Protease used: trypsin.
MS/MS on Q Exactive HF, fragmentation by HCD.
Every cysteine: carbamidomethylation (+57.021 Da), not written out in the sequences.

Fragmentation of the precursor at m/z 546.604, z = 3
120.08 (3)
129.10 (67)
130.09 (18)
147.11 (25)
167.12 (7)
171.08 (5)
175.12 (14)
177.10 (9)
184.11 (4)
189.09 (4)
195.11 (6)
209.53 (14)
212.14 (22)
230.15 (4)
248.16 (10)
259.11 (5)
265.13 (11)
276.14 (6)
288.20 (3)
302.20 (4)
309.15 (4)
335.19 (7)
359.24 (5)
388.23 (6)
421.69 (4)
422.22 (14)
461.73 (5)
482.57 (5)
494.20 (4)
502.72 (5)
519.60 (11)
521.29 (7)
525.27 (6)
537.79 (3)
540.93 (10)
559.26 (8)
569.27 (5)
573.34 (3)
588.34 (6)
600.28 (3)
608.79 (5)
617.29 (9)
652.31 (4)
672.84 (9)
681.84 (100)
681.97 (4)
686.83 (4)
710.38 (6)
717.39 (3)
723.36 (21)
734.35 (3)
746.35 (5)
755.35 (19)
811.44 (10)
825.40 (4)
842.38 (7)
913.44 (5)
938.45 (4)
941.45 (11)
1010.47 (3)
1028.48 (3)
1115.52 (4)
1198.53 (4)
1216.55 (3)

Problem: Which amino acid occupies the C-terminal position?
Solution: Lysine, K.

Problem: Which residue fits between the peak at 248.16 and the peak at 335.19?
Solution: Gap of 87.03 observed, consistent with residue mass 87.03 for serine (S).

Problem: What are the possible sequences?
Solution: KM(+15.99)PERGECIVSSTK
P(correct): 99%

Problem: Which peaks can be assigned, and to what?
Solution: y1-H2O = 129.10, y1-NH3 = 130.09, y1 = 147.11, int(ST-H2O) = 171.08, int(ST) = 189.09, b2-CH4SO = 212.14, y2-H2O = 230.15, y2 = 248.16, b2-NH3 = 259.11, b2 = 276.14, y3 = 335.19, y4 = 422.22, b8-NH3++ = 494.20, b8++ = 502.72, y5 = 521.29, precursor-CH4SO+++ = 525.27, precursor-NH3+++ = 540.93, b9++ = 559.26, int(PERGE) = 569.27, b10-NH3++ = 600.28, b10++ = 608.79, b11++ = 652.31, y12-H2O++ = 672.84, y12++ = 681.84, b12-H2O++ = 686.83, y13-CH4SO++ = 723.36, b13++ = 746.35, y13++ = 755.35

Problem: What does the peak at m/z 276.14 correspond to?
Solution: m/z 276.14 represents b2, namely the first 2 residues (KM), charge 1+.

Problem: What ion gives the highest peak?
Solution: The identity of the m/z 681.84 peak is y12++: the last 12 residues (PERGECIVSSTK), charge 2+.